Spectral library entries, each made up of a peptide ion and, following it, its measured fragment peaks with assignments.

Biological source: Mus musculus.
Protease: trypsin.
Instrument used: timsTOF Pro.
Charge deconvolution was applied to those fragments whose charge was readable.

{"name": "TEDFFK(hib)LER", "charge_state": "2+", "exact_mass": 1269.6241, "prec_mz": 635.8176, "msms": [[203.101, 352, "a2"], [231.096, 279, "b2"], [304.162, 499, "y2"], [305.180, 526], [328.187, 1836], [342.201, 219], [346.124, 1262, "b3"], [404.252, 216], [413.276, 823], [417.245, 1170, "y3"], [441.270, 684], [465.195, 328, "a4"], [475.185, 254, "b4-H2O"], [493.194, 850, "b4"], [505.296, 485], [612.264, 305, "a5"], [613.361, 312, "y4-H2O"], [622.246, 345, "b5-H2O"], [631.376, 3586, "y4"], [640.258, 719, "b5"], [733.439, 314], [753.349, 244], [778.445, 5903, "y5"], [830.497, 9360], [836.380, 339, "b6-H2O"], [925.515, 3210, "y6"], [943.583, 1689], [945.587, 453], [967.473, 301, "b7"], [1040.540, 10000, "y7"], [1058.610, 4644], [1152.577, 257], [1169.583, 1172, "y8"], [1171.691, 798], [1216.597, 219], [1234.612, 379], [1252.620, 1385], [1253.759, 673], [1270.630, 6665, "prec"], [1270.761, 4541]]}
Confidence in the match: high

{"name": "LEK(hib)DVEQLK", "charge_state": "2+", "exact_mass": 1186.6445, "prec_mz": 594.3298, "msms": [[260.196, 731, "y2"], [389.193, 242], [439.251, 365, "b3-H2O"], [457.262, 975, "b3"], [458.285, 326], [472.228, 233], [473.268, 660, "y7 2+"], [489.250, 281], [494.267, 240], [501.793, 417], [517.296, 233, "y4"], [528.799, 356], [529.283, 329, "y8-NH3 2+"], [541.253, 256], [550.813, 319], [568.298, 349], [572.293, 372, "b4"], [572.767, 398], [585.799, 396], [592.632, 470], [616.360, 278, "y5"], [633.345, 261], [702.290, 319], [704.393, 281], [720.396, 235], [726.310, 270], [731.394, 4126, "y6"], [828.453, 249], [843.416, 267], [850.456, 258], [869.487, 251], [911.455, 331], [928.449, 249, "b7"], [945.524, 4814, "y7"], [945.605, 238], [1074.566, 1221, "y8"], [1074.576, 678], [1151.578, 505], [1169.648, 551], [1187.651, 10000, "prec"]]}
Confidence in the match: high

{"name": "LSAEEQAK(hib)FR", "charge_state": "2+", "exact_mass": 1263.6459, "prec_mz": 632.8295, "msms": [[260.090, 115], [322.185, 219, "y2"], [383.226, 127], [401.201, 184, "b4"], [417.158, 128, "int. SAEE"], [468.702, 115], [509.727, 127], [536.319, 488, "y3"], [545.252, 133], [580.300, 284], [581.012, 193], [594.581, 215], [596.262, 157], [601.934, 153], [607.351, 792, "y4"], [615.321, 168], [638.344, 132], [718.396, 176, "y5-NH3"], [722.389, 160], [735.419, 870, "y5"], [821.447, 159], [837.468, 143], [850.462, 173], [864.456, 592, "y6"], [940.482, 157], [953.558, 185], [976.483, 286, "y7-NH3"], [993.477, 143], [993.543, 255], [994.501, 152], [1035.481, 141], [1051.526, 388], [1064.538, 1390, "y8"], [1120.533, 125], [1151.562, 232, "y9"], [1246.647, 634], [1248.608, 457], [1264.503, 465], [1264.654, 10000, "prec"], [1265.338, 350]]}
Confidence in the match: high